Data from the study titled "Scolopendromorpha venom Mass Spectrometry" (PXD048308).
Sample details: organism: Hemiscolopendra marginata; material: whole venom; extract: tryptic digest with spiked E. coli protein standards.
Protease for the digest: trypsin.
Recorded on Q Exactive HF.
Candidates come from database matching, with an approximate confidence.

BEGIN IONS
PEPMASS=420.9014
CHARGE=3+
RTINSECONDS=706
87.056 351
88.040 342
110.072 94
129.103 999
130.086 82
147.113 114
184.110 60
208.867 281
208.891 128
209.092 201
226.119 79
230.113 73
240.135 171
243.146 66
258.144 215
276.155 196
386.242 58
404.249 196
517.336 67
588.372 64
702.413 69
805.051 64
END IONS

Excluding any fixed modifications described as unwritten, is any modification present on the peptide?
No, nothing to report.

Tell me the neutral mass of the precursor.
Neutral mass = 3 × (m/z − 1.00728) = 1259.682 Da.

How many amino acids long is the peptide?
Number of residues: 11.

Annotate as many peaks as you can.
a1 87.06
y1-H2O 129.10
y1-NH3 130.09
y1 147.11
b2-NH3 226.12
b2 243.15
y2-H2O 258.14
y2 276.16
y3-H2O 386.24
y3 404.25
y4 517.34
y5 588.37
y6 702.41

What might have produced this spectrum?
{"NKQTSNAIKEK": "99%"}

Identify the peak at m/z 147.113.
The annotation at m/z 147.113 is y1, which stands for the last residue (K), charge 1+.

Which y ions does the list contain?
y1, y2, y3, y4, y5 and y6.

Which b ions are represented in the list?
b2.